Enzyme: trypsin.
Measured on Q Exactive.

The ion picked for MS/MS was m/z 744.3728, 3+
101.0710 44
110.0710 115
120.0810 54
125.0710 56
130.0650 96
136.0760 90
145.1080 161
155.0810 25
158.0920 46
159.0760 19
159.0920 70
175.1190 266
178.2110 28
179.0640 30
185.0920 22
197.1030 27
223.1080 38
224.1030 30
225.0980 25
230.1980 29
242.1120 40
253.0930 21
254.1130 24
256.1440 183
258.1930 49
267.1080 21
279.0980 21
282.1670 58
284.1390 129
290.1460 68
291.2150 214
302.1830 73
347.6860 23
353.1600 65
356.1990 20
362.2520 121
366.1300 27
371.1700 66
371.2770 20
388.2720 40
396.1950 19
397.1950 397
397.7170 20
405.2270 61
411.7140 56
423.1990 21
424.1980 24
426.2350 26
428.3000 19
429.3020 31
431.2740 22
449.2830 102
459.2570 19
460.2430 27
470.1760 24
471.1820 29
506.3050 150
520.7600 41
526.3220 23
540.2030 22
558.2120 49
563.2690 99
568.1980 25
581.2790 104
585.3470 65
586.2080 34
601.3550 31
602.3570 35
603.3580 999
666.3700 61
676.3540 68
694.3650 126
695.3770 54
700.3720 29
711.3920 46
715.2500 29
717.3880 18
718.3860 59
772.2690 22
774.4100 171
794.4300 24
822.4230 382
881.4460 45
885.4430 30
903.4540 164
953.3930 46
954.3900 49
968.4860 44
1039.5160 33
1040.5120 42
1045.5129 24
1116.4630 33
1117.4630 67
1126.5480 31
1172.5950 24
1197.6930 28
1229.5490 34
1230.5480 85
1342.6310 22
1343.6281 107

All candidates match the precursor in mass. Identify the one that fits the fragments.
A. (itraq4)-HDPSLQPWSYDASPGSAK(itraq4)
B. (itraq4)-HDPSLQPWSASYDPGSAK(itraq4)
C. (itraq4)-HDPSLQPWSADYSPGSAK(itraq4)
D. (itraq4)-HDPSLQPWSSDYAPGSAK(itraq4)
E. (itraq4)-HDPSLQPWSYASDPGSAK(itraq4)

The peptide is (itraq4)-HDPSLQPWSASYDPGSAK(itraq4) (B). Tally of matched b and y ions: 16 for A, 19 for B, 17 for C, 16 for D and 17 for E.

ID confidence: 99%
Peak annotations: 291.2150 y1 +K(itraq4) | 362.2520 y2 +A | 449.2830 y3 +S | 506.3050 y4 +G | 603.3580 y5 +P | 302.1830 y5 2+ | 718.3860 y6 +D | 881.4460 y7 +Y | 968.4860 y8 +S | 1039.5160 y9 +A | 1126.5480 y10 +S | 282.1670 b1 +(itraq4)-H | 397.1950 b2 +D | 581.2790 b4 +PS | 694.3650 b5 +L | 347.6860 b5 2+ | 822.4230 b6 +Q | 411.7140 b6 2+ | 460.2430 b7 2+ +P | 431.2740 y3-H2O | 585.3470 y5-H2O | 700.3720 y6-H2O | 563.2690 b4-H2O | 676.3540 b5-H2O | 666.3700 a5 | 794.4300 a6 | 155.0810 internal PG | 159.0760 internal SA | 185.0920 internal PS | 224.1030 internal PGS-H2O | 242.1120 internal PGS | 256.1440 internal PW-CO | 279.0980 internal YD | 284.1390 internal PW | 353.1600 internal PWS-H2O | 366.1300 internal SYD | 371.1700 internal PWS | 426.2350 internal PSLQ | 101.0710 imm Q | 110.0710 imm H | 136.0760 imm Y | 159.0920 imm W | 145.1080 intact tag | 1040.5120 y9 M+1